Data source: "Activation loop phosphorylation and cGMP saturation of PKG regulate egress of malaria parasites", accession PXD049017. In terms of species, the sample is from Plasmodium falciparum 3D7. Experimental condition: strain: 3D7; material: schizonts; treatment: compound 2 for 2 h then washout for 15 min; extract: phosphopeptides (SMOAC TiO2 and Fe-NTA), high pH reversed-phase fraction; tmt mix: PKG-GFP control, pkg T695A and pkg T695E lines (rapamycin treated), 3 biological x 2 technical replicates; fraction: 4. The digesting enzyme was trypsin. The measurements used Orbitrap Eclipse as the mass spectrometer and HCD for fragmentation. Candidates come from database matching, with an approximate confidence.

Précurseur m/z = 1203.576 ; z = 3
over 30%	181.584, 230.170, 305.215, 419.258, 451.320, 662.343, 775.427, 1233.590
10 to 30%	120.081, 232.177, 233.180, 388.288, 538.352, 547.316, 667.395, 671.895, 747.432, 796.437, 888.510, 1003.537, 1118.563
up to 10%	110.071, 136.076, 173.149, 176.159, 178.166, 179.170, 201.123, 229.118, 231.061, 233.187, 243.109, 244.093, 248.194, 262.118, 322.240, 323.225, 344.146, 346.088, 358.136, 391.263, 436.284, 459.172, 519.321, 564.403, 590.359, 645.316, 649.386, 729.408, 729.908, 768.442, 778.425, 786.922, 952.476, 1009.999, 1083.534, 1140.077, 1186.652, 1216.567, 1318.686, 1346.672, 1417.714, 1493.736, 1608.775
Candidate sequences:
1. [TMTpro]-NQDLLDDDIFNFS[Phospho]DDDNK[TMTpro]EESK[TMTpro], 99%
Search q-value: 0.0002; Taxon: Plasmodium falciparum; Observed mass: 3607.706 Da
Matched peaks:
  451.32 y1
  538.35 y2
  667.40 y3
  796.44 y4
  671.90 y6^2+
  729.41 y7^2+
  786.92 y8^2+
  419.26 b1
  547.32 b2
  662.34 b3
  775.43 b4
  888.51 b5
  1003.54 b6
  1118.56 b7
  1233.59 b8
  1346.67 b9
  1493.74 b10
  649.39 y3-H2O
  778.43 y4-H2O
  952.48 y11-H3PO4^2+
  645.32 b3-NH3
  1216.57 b8-NH3
  391.26 a1
  519.32 a2
  747.43 a4
  1318.69 a9
  201.12 int DL-CO
  229.12 int DL
  231.06 int DD
  244.09 int QD
  262.12 int FN
  344.15 int LDD
  346.09 int DDD
  459.17 int LDDD
  120.08 immonium F
  305.22 tag ion
  729.91 y7^2+ isotope